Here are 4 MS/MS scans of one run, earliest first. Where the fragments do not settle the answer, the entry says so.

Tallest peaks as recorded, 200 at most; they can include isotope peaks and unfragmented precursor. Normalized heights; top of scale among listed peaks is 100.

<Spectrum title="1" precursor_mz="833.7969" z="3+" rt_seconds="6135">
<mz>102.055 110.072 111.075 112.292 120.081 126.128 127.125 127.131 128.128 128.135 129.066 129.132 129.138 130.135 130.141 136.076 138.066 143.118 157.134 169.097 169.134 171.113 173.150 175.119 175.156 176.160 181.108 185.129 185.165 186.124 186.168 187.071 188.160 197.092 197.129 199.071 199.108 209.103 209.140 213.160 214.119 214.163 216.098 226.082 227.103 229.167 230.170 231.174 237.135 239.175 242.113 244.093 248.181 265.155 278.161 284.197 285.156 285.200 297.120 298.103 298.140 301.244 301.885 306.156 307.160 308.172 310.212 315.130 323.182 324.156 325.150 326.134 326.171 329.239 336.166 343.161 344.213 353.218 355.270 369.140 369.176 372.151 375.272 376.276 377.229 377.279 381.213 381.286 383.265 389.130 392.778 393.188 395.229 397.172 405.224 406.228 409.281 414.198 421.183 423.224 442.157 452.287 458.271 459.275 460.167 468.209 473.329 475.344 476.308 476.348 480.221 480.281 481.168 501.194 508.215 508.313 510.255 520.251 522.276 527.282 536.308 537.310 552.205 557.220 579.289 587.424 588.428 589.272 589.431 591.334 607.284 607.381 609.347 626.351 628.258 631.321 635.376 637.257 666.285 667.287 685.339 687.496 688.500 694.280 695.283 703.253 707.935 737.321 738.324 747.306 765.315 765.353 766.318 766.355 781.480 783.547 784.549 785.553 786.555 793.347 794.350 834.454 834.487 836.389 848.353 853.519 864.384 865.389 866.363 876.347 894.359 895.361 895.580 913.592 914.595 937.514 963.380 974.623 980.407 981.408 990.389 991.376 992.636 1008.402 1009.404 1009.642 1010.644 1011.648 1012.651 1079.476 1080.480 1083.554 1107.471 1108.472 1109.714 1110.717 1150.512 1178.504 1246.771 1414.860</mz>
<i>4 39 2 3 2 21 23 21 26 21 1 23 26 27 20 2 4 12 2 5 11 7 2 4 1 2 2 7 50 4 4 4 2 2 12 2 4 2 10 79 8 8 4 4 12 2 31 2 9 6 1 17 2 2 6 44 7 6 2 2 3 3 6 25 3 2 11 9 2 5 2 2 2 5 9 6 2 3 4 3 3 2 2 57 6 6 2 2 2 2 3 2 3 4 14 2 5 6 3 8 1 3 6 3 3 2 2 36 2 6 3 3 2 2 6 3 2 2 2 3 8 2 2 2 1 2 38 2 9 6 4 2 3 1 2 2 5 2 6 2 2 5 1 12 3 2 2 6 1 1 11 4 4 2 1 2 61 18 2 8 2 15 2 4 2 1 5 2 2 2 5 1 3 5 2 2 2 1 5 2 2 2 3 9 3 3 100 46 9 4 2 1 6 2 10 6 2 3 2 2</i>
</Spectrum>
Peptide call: VLAVNEAGESDPAHVPEPVLVK[TMT6plex] (prob. 99%)
Mods: a TMT 6/10/11-plex tag on K22; Bond coverage: 14 of 21; Order taken from the database: V1-L2, N5-E6, A7-D11, P12-A13
Fragment matches: y1 376.28, y2 475.34, y3 588.43, y4 687.50, y5 784.55, y5++ 392.78, y6 913.59, y7 1010.64, y8 1109.71, y9 1246.77, y11 1414.86, y11++ 707.94, y16++ 937.51, b2 213.16, b3 284.20, b4 383.27, b6 626.35, y6-H2O 895.58, y7-H2O 992.64, b5-NH3 480.28, a2 185.17, a4 355.27, internal-AG 129.07, internal-AV-CO 143.12, internal-LA-CO 157.13, internal-PA 169.10, internal-VP-CO 169.13, internal-AV 171.11, internal-AH-CO 181.11, internal-LA 185.13, internal-VN-CO 186.12, internal-GE 187.07, internal-VP 197.13, internal-PE-CO 199.11, internal-AH 209.10, internal-HV-CO 209.14, internal-VN 214.12, internal-NE-CO 216.10, internal-NE-H2O 226.08, internal-PE 227.10, internal-HV 237.14, internal-NE 244.09, internal-AVN 285.16, internal-NEA-H2O 297.12, internal-PAH 306.16, internal-AHV 308.17, internal-PVL 310.21, internal-NEA 315.13, internal-PEP 324.16, internal-VNE-H2O 325.15, internal-VPE 326.17, internal-VNE 343.16, internal-NEAG 372.15, internal-GESD 389.13, internal-PAHV 405.22, internal-PVLV 409.28, internal-AVNE 414.20, internal-DPAH 421.18, internal-VPEP 423.22, internal-PEPVL 536.31, internal-PAHVPE 631.32, internal-PEPVLV 635.38, immonium E 102.06, immonium H 110.07, intact tag 230.17, tag reporter 126.13, tag reporter 127.13, tag reporter 127.13, tag reporter 128.13, tag reporter 128.14, tag reporter 129.13, tag reporter 129.14, tag reporter 130.14, tag reporter 130.14, immonium H 13C 111.08, a2 13C 186.17, b2 13C 214.16, intact tag 13C 231.17, b3 13C 285.20, internal-PAH 13C 307.16, y1 13C 377.28, internal-PAHV 13C 406.23, y2 13C 476.35, internal-PEPVL 13C 537.31, y3 13C 589.43, y4 13C 688.50, y5 13C 785.55, y5 13C2 786.56, y6 13C 914.60, y7 13C 1011.65, y7 13C2 1012.65, y8 13C 1110.72

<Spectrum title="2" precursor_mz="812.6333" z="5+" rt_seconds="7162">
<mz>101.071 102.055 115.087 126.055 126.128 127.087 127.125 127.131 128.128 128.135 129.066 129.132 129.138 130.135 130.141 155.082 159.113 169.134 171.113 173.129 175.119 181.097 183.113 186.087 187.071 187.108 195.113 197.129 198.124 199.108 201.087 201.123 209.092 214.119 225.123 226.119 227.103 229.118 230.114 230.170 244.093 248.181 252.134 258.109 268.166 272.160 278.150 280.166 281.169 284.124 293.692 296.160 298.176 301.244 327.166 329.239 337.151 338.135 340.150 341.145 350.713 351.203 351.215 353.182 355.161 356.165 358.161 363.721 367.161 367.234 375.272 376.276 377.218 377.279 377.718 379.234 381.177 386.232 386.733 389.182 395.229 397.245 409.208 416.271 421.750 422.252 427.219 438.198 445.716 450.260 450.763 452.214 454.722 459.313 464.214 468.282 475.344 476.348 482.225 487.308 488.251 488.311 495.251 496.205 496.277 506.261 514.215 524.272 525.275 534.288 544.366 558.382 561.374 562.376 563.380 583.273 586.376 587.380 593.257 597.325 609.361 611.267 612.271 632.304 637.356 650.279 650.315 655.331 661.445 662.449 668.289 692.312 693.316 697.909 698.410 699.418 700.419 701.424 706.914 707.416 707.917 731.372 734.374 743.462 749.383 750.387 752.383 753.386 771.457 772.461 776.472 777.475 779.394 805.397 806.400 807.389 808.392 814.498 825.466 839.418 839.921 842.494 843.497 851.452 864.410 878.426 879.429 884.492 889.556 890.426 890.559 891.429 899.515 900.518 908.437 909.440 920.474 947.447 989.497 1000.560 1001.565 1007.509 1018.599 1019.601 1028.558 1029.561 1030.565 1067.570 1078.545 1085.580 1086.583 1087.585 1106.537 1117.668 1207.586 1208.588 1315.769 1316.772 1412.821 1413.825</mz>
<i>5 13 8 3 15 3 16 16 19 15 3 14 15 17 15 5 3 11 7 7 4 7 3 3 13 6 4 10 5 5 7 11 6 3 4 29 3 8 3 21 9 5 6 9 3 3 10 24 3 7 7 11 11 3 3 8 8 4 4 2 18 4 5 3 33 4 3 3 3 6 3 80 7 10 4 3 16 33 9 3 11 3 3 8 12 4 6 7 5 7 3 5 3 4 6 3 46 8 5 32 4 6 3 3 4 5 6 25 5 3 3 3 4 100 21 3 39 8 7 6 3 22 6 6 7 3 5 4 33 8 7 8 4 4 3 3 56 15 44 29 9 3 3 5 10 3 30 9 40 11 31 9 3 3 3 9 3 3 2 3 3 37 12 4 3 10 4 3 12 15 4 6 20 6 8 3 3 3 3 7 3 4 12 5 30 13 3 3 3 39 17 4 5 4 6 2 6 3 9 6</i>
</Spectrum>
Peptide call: [TMT6plex]-VSAVNAAGEGPPGETEPVTVAEPQEPPTVELDVSVK[TMT6plex] with an M+1 precursor (prob. 99%)
Mods: a TMT 6/10/11-plex tag on the N-terminus and a TMT 6/10/11-plex tag on K36; Bond coverage: 20 of 35; Order taken from the database: P11-E25, P27-T28
Fragment matches: y1 376.28, y2 475.34, y3 562.38, y4 661.45, y5 776.47, y6 889.56, y7 1018.60, y8 1117.67, y10 1315.77, y11 1412.82, y11++ 706.91, b1 329.24, b2 416.27, b3 487.31, b4 586.38, b5 700.42, b6 771.46, b7 842.49, b8 899.52, b9 1028.56, b10 1085.58, y3-H2O 544.37, y11-H2O++ 697.91, b7-NH3 825.47, b10-H2O 1067.57, a1 301.24, a3 459.31, a4 558.38, a6 743.46, a7 814.50, a9 1000.56, internal-GP-CO 127.09, internal-AG 129.07, internal-GP 155.08, internal-VS-CO 159.11, internal-PV-CO 169.13, internal-AV 171.11, internal-VT-CO 173.13, internal-PT-H2O 181.10, internal-VT-H2O 183.11, internal-NA 186.09, internal-GE 187.07, internal-VS 187.11, internal-PP 195.11, internal-PV 197.13, internal-PQ-CO 198.12, internal-PT 199.11, internal-AE 201.09, internal-VT 201.12, internal-EP-H2O 209.09, internal-VN 214.12, internal-PQ 226.12, internal-EP 227.10, internal-VE 229.12, internal-QE-CO 230.11, internal-GEG 244.09, internal-GPP 252.13, internal-QE 258.11, internal-TVA 272.16, internal-PPT-H2O 278.15, internal-PVT-H2O 280.17, internal-EGP 284.12, internal-PPT 296.16, internal-PVT 298.18, internal-EPQ-H2O 337.15, internal-ELD-H2O 340.15, internal-GEGP 341.15, internal-EPQ 355.16, internal-ELD 358.16, internal-EGPP 381.18, internal-PPTV 395.23, internal-PVTV 397.25, internal-TEPV 427.22, internal-PQEP 452.21, internal-PVTVA 468.28, internal-PPGET 482.23, internal-PGETE 514.22, internal-PPTVE 524.27, internal-PVTVAE 597.33, internal-PPGETE 611.27, internal-PPTVEL 637.36, internal-PQEPPT 650.32, internal-PTVELD 655.33, immonium Q 101.07, immonium E 102.06, intact tag 230.17, tag reporter 126.13, tag reporter 127.13, tag reporter 127.13, tag reporter 128.13, tag reporter 128.14, tag reporter 129.13, tag reporter 129.14, tag reporter 130.14, tag reporter 130.14, internal-PVT-H2O 13C 281.17, internal-EPQ 13C 356.17, y1 13C 377.28, y2 13C 476.35, b3 13C 488.31, internal-PPTVE 13C 525.28, y3 13C 563.38, b4 13C 587.38, internal-PPGETE 13C 612.27, y4 13C 662.45, y11-H2O++ 13C 698.41, b5 13C 701.42, y11++ 13C 707.42, y11++ 13C2 707.92, b6 13C 772.46, y5 13C 777.48, b7 13C 843.50, y6 13C 890.56, b8 13C 900.52, a9 13C 1001.57, y7 13C 1019.60, b9 13C 1029.56, b9 13C2 1030.57, b10 13C 1086.58, b10 13C2 1087.59, y10 13C 1316.77, y11 13C 1413.83

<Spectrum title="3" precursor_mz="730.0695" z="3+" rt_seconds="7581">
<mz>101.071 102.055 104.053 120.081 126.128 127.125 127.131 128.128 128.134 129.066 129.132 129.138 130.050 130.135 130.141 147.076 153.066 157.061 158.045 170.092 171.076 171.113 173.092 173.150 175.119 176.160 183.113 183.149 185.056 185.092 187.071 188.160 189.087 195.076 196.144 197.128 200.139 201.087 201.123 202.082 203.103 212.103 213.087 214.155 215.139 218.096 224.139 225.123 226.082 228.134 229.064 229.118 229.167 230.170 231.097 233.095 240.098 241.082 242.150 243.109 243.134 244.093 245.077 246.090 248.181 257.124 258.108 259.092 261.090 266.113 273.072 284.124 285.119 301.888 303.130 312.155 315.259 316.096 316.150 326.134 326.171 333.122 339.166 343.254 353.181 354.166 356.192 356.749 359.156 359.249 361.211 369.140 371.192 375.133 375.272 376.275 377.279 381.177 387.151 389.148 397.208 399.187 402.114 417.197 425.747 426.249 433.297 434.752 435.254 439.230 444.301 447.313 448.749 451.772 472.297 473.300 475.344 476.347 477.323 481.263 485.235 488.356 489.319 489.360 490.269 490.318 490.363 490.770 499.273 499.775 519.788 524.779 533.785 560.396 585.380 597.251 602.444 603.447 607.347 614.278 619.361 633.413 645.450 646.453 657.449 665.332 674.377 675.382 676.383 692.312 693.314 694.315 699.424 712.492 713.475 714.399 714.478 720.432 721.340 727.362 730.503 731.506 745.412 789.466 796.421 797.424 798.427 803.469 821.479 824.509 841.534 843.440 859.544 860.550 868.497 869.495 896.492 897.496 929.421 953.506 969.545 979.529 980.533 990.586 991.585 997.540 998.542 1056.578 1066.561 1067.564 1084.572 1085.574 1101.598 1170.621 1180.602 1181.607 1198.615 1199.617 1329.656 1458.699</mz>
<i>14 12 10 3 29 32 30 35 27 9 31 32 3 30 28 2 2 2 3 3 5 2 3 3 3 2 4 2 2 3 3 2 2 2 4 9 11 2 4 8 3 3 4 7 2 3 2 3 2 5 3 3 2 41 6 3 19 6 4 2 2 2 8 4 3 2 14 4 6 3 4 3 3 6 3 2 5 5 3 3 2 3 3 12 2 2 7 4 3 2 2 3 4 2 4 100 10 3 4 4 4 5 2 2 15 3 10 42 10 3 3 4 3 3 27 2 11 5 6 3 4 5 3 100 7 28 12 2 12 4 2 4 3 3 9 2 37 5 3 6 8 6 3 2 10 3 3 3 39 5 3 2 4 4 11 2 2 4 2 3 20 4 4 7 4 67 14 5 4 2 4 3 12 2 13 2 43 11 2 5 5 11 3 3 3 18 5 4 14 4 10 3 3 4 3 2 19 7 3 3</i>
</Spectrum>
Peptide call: [TMT6plex]-LELD[Dehydrated]DVTSNMEQIIK[TMT6plex] (prob. 45%); [TMT6plex]-LELDD[Dehydrated]VTSNMEQIIK[TMT6plex] (prob. 45%)
Fragment matches for the first candidate: y1 376.28, y2 489.36, y3 602.44, y5 859.54, y6 990.59, b1 343.25, b2 472.30, b3 585.38, b5 797.42, b6 896.49, b7 997.54, b8 1084.57, b9 1198.62, b10 1329.66, b11 1458.70, y1-NH3 359.25, y4-H2O 712.49, y4-NH3 713.48, y5-H2O 841.53, b7-H2O 979.53, b8-H2O 1066.56, b9-H2O 1180.60, a1 315.26, a2 444.30, a6 868.50, a7 969.55, a8 1056.58, a9 1170.62, internal-TS-H2O 171.08, internal-VT-H2O 183.11, internal-TS 189.09, internal-VT 201.12, internal-SN 202.08, internal-QI-CO 214.16, internal-EL-CO 215.14, internal-NM-CO 218.10, internal-EL-H2O 225.12, internal-ME-CO 233.10, internal-EQ-H2O 240.10, internal-QI 242.15, internal-EL 243.13, internal-NM 246.09, internal-EQ 258.11, internal-ME 261.09, internal-TSN-H2O 285.12, internal-TSN 303.13, internal-DVT 316.15, internal-LD[Dehydrated]D 326.13, internal-SNM 333.12, internal-EQI-H2O 353.18, internal-EQI 371.19, internal-NME 375.13, internal-MEQ 389.15, immonium Q 101.07, immonium E 102.06, immonium M 104.05, intact tag 230.17, tag reporter 126.13, tag reporter 127.13, tag reporter 127.13, tag reporter 128.13, tag reporter 128.13, tag reporter 129.13, tag reporter 129.14, tag reporter 130.14, tag reporter 130.14, y1 13C 377.28, b2 13C 473.30, y2 13C 490.36, y3 13C 603.45, y4-NH3 13C 714.48, b5 13C 798.43, y5 13C 860.55, a6 13C 869.50, b6 13C 897.50, b7-H2O 13C 980.53, y6 13C 991.59, b7 13C 998.54, b8-H2O 13C 1067.56, b8 13C 1085.57, b9-H2O 13C 1181.61, b9 13C 1199.62

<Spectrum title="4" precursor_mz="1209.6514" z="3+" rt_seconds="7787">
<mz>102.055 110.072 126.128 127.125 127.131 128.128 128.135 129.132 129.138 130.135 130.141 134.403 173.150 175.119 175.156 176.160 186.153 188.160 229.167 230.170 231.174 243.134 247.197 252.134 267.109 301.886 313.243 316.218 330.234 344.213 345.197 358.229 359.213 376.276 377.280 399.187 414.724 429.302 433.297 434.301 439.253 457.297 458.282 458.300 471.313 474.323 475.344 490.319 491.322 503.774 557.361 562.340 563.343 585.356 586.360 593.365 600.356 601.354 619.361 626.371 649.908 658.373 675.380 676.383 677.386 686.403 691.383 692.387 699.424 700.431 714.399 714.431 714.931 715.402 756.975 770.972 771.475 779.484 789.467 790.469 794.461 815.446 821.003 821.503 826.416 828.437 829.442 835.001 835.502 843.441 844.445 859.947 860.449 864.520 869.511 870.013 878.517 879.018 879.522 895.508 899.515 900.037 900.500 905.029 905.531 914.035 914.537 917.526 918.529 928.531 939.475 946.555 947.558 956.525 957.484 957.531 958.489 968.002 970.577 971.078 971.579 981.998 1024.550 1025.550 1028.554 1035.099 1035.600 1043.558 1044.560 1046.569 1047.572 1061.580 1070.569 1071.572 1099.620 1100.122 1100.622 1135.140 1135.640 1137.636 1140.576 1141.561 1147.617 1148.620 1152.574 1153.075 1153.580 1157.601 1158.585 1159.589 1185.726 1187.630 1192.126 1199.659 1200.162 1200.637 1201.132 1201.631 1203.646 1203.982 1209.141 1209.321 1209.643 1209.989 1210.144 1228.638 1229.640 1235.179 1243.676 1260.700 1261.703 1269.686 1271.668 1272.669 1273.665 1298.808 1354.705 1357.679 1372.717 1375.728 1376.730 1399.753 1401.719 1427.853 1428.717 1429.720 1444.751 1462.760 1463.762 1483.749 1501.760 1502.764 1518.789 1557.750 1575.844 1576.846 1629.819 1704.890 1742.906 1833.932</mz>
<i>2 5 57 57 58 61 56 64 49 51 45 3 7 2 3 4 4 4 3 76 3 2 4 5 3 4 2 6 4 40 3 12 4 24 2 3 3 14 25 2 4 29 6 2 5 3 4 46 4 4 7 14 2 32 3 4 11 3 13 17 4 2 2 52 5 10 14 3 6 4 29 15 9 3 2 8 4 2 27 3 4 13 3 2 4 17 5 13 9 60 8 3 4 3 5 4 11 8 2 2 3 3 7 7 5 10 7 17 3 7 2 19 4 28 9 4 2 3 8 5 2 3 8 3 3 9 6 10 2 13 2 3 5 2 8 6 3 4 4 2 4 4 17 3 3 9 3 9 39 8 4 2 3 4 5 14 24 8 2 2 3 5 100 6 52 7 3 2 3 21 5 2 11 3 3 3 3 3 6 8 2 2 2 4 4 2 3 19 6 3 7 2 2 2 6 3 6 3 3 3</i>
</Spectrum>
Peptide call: [TMT6plex]-QLEVEK[TMT6plex]LELQSALEEAEASLEHEEGK[TMT6plex] with an M+1 precursor (prob. 99%)
Mods: a TMT 6/10/11-plex tag on the N-terminus, a TMT 6/10/11-plex tag on K6 and a TMT 6/10/11-plex tag on K26; Bond coverage: 24 of 25; Order taken from the database: E5-K6
Fragment matches: y1 376.28, y2 433.30, y3 562.34, y4 691.38, y5 828.44, y5++ 414.72, y6 957.48, y7 1070.57, y8 1157.60, y9 1228.64, y10 1357.68, y11 1428.72, y12 1557.75, b1 358.23, b2 471.31, b3 600.36, b4 699.42, b6 1185.73, b6++ 593.37, b7 1298.81, b7++ 649.91, b8 1427.85, b8++ 714.43, b9++ 770.97, b10++ 835.00, b11++ 878.52, b12++ 914.04, b13++ 970.58, b14++ 1035.10, b15++ 1099.62, b16++ 1135.14, b17++ 1199.66, b18++ 1235.18, b21++ 1399.75, y6-H2O 939.48, y8-NH3 1140.58, b11-H2O++ 869.51, b12-H2O++ 905.03, b19-H2O++ 1269.69, a1 330.23, precursor-NH3+++ 1203.65, precursor+++ 1209.32, immonium E 102.06, immonium H 110.07, intact tag 230.17, tag reporter 126.13, tag reporter 127.13, tag reporter 127.13, tag reporter 128.13, tag reporter 128.14, tag reporter 129.13, tag reporter 129.14, tag reporter 130.14, tag reporter 130.14, intact tag 13C 231.17, y1 13C 377.28, y2 13C 434.30, y3 13C 563.34, b3 13C 601.35, y4 13C 692.39, b4 13C 700.43, b8++ 13C 714.93, b9++ 13C 771.48, y5 13C 829.44, b10++ 13C 835.50, b11-H2O++ 13C 870.01, b11++ 13C 879.02, b11++ 13C2 879.52, b12-H2O++ 13C 905.53, b12++ 13C 914.54, y6 13C 958.49, b13++ 13C 971.08, b13++ 13C2 971.58, b14++ 13C 1035.60, y7 13C 1071.57, b15++ 13C 1100.12, b15++ 13C2 1100.62, b16++ 13C 1135.64, b17++ 13C 1200.16, precursor-NH3+++ 13C 1203.98, y9 13C 1229.64, y11 13C 1429.72

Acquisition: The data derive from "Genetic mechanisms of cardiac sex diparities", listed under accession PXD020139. Source organism: Mus musculus. Recorded for this sample: material: heart; mixed conditions: sexes and strains or genotypes in one TMT set; fraction: 3. The proteins underwent trypsin digestion. Which instrument and fragmentation? Q Exactive HF and HCD.